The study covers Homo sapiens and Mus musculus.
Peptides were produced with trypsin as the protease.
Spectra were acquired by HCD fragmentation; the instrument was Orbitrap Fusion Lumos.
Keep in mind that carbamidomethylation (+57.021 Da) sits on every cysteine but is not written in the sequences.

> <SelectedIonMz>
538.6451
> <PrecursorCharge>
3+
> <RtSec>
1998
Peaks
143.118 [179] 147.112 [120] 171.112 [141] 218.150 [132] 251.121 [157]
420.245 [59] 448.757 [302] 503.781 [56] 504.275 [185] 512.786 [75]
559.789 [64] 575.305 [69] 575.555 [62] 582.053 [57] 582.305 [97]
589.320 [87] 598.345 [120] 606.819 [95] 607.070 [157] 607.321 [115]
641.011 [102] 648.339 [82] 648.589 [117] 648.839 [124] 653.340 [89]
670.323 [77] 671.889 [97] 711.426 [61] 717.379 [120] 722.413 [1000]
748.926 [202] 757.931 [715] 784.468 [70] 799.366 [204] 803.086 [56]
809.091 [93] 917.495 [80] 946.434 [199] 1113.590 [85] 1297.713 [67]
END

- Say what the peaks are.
  - 147.11: y1 +K
- 218.15: y2 +A
- 589.32: y5 +EEI
- 717.38: y6 +Q
- 917.50: y8 +SL
- 671.89: y12++
- 722.41: y13++ +T
- 757.93: y14++ +A
- 171.11: b2 +VA
- 784.47: b8
- 748.93: y14-H2O++
- 143.12: a2

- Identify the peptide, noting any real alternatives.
  #1 VATGRVLSLQEEIAK: very high

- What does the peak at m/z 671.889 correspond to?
  The ion observed at m/z 671.889 is y12++. It represents the last 12 residues (GRVLSLQEEIAK), charge 2+.

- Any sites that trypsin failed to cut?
  1 missed: after R5.